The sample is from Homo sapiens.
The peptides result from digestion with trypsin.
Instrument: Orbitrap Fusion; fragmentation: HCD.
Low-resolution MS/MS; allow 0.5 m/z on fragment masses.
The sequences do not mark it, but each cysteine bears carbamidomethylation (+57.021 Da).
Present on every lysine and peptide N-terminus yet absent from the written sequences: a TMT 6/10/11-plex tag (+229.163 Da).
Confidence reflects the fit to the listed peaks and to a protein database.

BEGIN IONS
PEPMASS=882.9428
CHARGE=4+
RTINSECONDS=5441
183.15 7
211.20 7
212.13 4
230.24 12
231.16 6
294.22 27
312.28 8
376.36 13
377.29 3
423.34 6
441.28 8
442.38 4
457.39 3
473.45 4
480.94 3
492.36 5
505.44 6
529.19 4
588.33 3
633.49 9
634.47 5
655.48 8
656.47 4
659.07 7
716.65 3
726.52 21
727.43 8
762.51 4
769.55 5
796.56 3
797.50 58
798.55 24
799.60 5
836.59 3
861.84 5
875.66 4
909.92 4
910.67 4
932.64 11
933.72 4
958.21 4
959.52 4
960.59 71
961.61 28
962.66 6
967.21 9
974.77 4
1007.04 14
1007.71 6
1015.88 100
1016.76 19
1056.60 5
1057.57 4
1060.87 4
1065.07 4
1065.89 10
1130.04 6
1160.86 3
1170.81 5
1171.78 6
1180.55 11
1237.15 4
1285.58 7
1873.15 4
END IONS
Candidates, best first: {"DFYAAYPLTEVPNGSNEDRGEVLEQEK": 0.99}
PTMs: only the fixed ones | Bond coverage: 18 of 26 | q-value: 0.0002 | Protein: Polycomb group RING finger protein 2 (PCGF2, P35227) | Position in protein: 96-122 | Organism: Homo sapiens | Order taken from the database: D1-F2, P7-L8, T9-E10, G14-E17, G20-E21, V22-L23
Peaks accounted for:
376.36	y1
505.44	y2
633.49	y3
762.51	y4
974.77	y6
1160.86	y8
659.07	y9++
716.65	y10++
909.92	y14++
967.21	y15++
1015.88	y16++
1065.07	y17++
1180.55	y19++
492.36	b2
655.48	b3
726.52	b4
797.50	b5
960.59	b6
1170.81	b8
769.55	a5
932.64	a6
377.29	y1 isotope
634.47	y3 isotope
656.47	b3 isotope
727.43	b4 isotope
798.55	b5 isotope
961.61	b6 isotope